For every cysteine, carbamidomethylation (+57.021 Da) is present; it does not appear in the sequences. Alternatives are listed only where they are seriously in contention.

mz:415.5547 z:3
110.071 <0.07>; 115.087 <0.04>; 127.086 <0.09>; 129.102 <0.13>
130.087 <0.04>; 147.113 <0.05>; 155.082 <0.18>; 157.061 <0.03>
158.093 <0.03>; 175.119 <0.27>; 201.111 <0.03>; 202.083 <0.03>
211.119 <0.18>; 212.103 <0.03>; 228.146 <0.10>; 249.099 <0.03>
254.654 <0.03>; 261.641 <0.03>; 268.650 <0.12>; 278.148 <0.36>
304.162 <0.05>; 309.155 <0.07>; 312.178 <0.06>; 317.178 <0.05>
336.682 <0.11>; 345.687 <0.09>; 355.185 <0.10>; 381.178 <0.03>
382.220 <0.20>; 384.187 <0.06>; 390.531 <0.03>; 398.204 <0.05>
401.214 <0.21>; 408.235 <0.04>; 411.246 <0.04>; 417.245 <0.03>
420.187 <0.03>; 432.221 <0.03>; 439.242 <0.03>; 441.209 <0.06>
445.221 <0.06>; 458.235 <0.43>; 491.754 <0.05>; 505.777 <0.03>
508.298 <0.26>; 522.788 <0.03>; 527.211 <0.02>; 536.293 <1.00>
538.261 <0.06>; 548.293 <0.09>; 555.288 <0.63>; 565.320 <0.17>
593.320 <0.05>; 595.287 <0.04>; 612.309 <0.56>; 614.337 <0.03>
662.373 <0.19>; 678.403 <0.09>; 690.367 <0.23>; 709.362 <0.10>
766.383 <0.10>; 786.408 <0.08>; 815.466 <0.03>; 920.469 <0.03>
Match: ARPGPGPGPGPER, high
Modified residues: none; Chemical formula: C53H85N19O16; Precursor mass error: +0.1 ppm; Cleavages seen: 10 of 12; Protein: Diacylglycerol kinase theta (DGKQ, P52824); Protein positions: 35-47; Organism: Homo sapiens
Fragment annotation:
110.071 <0.07> "unassigned"; 115.087 <0.04> "unassigned"; 127.086 <0.09> "internal PG-CO"; 129.102 <0.13> "unassigned"
130.087 <0.04> "unassigned"; 147.113 <0.05> "unassigned"; 155.082 <0.18> "internal PG"; 157.061 <0.03> "unassigned"
158.093 <0.03> "y1-NH3"; 175.119 <0.27> "y1"; 201.111 <0.03> "y3++"; 202.083 <0.03> "unassigned"
211.119 <0.18> "b2-NH3"; 212.103 <0.03> "internal GPG"; 228.146 <0.10> "b2"; 249.099 <0.03> "unassigned"
254.654 <0.03> "unassigned"; 261.641 <0.03> "unassigned"; 268.650 <0.12> "b6++"; 278.148 <0.36> "y5++"
304.162 <0.05> "y2"; 309.155 <0.07> "internal PGPG"; 312.178 <0.06> "unassigned"; 317.178 <0.05> "b7++"
336.682 <0.11> "b8-H2O++"; 345.687 <0.09> "b8++"; 355.185 <0.10> "y7++"; 381.178 <0.03> "internal PGPE"
382.220 <0.20> "b4"; 384.187 <0.06> "y3-NH3"; 390.531 <0.03> "unassigned"; 398.204 <0.05> "unassigned"
401.214 <0.21> "y3"; 408.235 <0.04> "internal RPGP"; 411.246 <0.04> "unassigned"; 417.245 <0.03> "unassigned"
420.187 <0.03> "unassigned"; 432.221 <0.03> "y9++"; 439.242 <0.03> "unassigned"; 441.209 <0.06> "y4-NH3"
445.221 <0.06> "unassigned"; 458.235 <0.43> "y4"; 491.754 <0.05> "unassigned"; 505.777 <0.03> "unassigned"
508.298 <0.26> "unassigned"; 522.788 <0.03> "unassigned"; 527.211 <0.02> "unassigned"; 536.293 <1.00> "b6"
538.261 <0.06> "y5-NH3"; 548.293 <0.09> "unassigned"; 555.288 <0.63> "y5"; 565.320 <0.17> "unassigned"
593.320 <0.05> "unassigned"; 595.287 <0.04> "y6-NH3"; 612.309 <0.56> "y6"; 614.337 <0.03> "unassigned"
662.373 <0.19> "a8"; 678.403 <0.09> "unassigned"; 690.367 <0.23> "b8"; 709.362 <0.10> "y7"
766.383 <0.10> "y8"; 786.408 <0.08> "unassigned"; 815.466 <0.03> "unassigned"; 920.469 <0.03> "unassigned"
Apparently also in the isolation window: NSTQHLGPVHR, 3+, precursor 415.89. Ions: b2 202.083, y2 312.178, y3 411.246, y4 508.298, y5 565.320, y6 678.403, y7 815.466

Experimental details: Organism(s): Homo sapiens. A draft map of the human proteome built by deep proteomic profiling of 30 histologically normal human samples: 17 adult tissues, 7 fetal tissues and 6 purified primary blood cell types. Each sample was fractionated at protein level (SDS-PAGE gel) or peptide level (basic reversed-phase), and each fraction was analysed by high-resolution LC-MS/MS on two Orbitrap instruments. Proteins were digested with trypsin. Acquired with HCD fragmentation.